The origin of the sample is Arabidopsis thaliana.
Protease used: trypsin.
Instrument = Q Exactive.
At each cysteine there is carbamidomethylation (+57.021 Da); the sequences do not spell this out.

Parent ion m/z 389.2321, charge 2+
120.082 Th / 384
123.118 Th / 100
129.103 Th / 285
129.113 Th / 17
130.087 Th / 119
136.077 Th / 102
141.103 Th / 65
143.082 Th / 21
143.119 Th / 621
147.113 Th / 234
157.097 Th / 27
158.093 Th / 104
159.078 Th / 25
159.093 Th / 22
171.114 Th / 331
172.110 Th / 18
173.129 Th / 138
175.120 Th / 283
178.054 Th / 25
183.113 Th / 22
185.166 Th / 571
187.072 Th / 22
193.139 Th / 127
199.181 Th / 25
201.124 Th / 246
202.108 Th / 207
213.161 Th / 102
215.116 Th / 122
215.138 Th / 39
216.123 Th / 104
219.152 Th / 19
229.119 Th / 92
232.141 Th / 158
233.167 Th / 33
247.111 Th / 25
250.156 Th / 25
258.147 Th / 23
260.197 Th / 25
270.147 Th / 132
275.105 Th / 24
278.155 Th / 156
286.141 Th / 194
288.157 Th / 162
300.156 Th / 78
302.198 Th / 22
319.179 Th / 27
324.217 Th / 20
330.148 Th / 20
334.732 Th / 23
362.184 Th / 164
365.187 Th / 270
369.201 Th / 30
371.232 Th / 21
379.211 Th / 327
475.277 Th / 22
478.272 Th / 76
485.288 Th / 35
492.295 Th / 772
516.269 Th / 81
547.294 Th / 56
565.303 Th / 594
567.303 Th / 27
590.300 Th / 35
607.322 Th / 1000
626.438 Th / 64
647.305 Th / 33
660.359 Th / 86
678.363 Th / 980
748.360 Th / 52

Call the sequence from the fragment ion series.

The precursor, m/z 389.2321 with charge state 2+, has neutral mass 776.450 Da.

y ladder (C-terminus first), start = water + proton (19.018):
y1 147.113: +128.095 = K
y2 278.155: +131.042 = M
y3 365.187: +87.032 = S
y4 478.272: +113.085 = L/I
y5 565.303: +87.031 = S
Gap from the last y ion to MH+: 212.15 = maybe L/I + V; order not shown

What the steps support is <212.15>SLSMK; they leave the rest open. Mass does not tell L from I, so L stands for either.

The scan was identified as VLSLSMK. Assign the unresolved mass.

VL accounts for the 212.15 gap (calc. 212.152).
Calculated mass 776.447 Da; observed 776.450 Da.

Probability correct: 95%
Assigned peaks: y1-H2O+ at 129.103; y1-NH3+ at 130.087; y1+ at 147.113; a2+ at 185.166; b2+ at 213.161; int(SLS-H2O) at 270.147; y2+ at 278.155; int(SLS) at 288.157; y3+ at 365.187; y4+ at 478.272; y5-H2O+ at 547.294; y5+ at 565.303